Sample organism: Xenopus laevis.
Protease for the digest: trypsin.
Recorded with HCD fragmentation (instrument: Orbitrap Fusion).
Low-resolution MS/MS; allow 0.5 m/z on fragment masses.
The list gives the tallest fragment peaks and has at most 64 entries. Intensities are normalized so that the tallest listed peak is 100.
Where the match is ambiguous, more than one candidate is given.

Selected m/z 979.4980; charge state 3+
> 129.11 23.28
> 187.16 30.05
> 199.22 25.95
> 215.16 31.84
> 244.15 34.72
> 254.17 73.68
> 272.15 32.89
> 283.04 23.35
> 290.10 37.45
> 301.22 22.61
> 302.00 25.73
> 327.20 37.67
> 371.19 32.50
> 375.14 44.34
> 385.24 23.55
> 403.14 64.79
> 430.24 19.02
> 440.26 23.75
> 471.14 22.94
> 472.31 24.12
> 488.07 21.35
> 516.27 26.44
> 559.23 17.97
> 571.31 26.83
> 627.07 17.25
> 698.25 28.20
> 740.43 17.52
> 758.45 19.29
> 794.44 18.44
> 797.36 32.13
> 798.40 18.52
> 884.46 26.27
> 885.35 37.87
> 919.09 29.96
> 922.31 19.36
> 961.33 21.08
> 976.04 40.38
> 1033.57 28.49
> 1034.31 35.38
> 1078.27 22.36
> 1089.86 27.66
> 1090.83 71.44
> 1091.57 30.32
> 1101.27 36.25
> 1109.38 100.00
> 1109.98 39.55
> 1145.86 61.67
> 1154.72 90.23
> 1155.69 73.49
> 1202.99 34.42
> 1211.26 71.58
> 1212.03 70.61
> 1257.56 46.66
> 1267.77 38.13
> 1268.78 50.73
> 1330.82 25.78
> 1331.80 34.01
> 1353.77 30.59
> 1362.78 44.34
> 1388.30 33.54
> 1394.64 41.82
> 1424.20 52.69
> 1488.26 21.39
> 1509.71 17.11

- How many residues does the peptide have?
  Residues: 26.

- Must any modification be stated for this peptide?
  Negative.

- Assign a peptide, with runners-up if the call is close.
  ITGMLLEIDNSELLHMLESPESLHSK
Probability: 0.99
Alternatives: none

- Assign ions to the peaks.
  - y3, 371.19
- y5, 571.31
- y7, 797.36
- y8, 884.46
- y11, 1257.56
- y12, 1394.64
- y12^2, 698.25
- y16^2, 919.09
- y17^2, 976.04
- y18^2, 1033.57
- y19^2, 1089.86
- y20^2, 1154.72
- y21^2, 1211.26
- y22^2, 1267.77
- b2, 215.16
- b3, 272.15
- b4, 403.14
- b5, 516.27
- b7, 758.45
- y1-H2O, 129.11
- b4-H2O, 385.24
- b7-H2O, 740.43
- a2, 187.16
- a3, 244.15
- y7 isotope, 798.40